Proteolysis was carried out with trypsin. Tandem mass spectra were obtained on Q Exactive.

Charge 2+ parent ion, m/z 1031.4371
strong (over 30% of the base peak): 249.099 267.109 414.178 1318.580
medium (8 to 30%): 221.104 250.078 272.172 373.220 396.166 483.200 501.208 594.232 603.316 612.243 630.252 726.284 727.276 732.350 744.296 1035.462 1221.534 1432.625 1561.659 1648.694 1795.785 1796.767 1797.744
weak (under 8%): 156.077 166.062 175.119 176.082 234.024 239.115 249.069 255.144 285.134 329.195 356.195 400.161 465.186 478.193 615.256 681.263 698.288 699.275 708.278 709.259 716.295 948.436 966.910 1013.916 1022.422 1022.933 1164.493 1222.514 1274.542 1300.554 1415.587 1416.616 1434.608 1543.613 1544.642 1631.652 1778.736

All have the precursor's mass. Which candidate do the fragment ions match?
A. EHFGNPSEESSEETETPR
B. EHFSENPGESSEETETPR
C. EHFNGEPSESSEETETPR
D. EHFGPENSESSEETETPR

The answer is B.

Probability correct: 99%
Fragment assignments: y12 (1318.580) | b2 (267.109) | b2-H2O (249.099) | b3 (414.178) | y13 (1432.625) | y15 (1648.694) | b3-H2O (396.166) | y16 (1795.785) | y9 (1035.462) | b6 (744.296) | b6-H2O (726.284) | y3 (373.220) | y2 (272.172) | y11 (1221.534) | b5-H2O (612.243) | b4-H2O (483.200) | b6-NH3 (727.276) | y5 (603.316) | b5 (630.252) | y14 (1561.659) | b4 (501.208) | y6 (732.350) | p-NH3++ (1022.933) | HF internal (285.134) | y8 (948.436) | y12-H2O (1300.554) | y10 (1164.493) | FSEN internal (478.193) | y2-NH3 (255.144) | y1 (175.119) | p-H2O++ (1022.422) | y13-NH3 (1415.587) | y15-NH3 (1631.652) | y14-NH3 (1544.642) | a2 (239.115) | y17++ (966.910) | y3-NH3 (356.195) | y16-NH3 (1778.736)